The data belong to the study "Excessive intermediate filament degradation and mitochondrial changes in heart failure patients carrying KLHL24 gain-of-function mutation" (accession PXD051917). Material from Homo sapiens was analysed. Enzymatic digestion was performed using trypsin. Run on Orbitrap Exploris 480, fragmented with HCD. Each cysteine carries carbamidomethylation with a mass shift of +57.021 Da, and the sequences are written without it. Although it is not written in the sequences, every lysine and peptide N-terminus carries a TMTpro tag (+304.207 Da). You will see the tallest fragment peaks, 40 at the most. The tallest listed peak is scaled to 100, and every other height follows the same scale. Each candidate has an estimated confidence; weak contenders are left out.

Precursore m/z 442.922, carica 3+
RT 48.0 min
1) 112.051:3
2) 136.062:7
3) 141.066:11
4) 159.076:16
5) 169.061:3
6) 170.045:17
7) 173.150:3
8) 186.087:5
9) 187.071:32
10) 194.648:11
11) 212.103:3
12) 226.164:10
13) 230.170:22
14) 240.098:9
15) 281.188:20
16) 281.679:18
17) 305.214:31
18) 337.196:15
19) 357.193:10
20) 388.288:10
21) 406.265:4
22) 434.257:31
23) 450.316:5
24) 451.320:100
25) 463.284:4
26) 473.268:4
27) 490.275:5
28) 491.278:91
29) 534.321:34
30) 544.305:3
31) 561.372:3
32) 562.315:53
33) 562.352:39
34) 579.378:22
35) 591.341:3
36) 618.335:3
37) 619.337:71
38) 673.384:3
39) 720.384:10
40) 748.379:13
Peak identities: {"451.32": "y1 +K", "226.16": "y1 2+", "579.38": "y2 +Q", "434.26": "b1 +E", "491.28": "b2 +G", "562.32": "b3 +A", "619.34": "b4 +G", "748.38": "b5 +E", "561.37": "y2-H2O", "562.35": "y2-NH3", "281.68": "y2-NH3 2+", "473.27": "b2-H2O", "544.31": "b3-H2O", "406.27": "a1", "463.28": "a2", "534.32": "a3", "591.34": "a4", "720.38": "a5", "159.08": "int. GE-CO", "169.06": "int. GE-H2O", "186.09": "int. GAG", "187.07": "int. GE", "305.21": "whole tag"}
Best match: EGAGEQK
Posterior probability: 99%
Formula: C44[13C]14H97N11[15N]4O19; Theoretical neutral mass: 1325.7436 Da; Protein match: Interleukin enhancer-binding factor 3 (ILF3, Q12906); Position in protein: 75-81; Protein's organism: Homo sapiens; Neutral mass: 1325.744 Da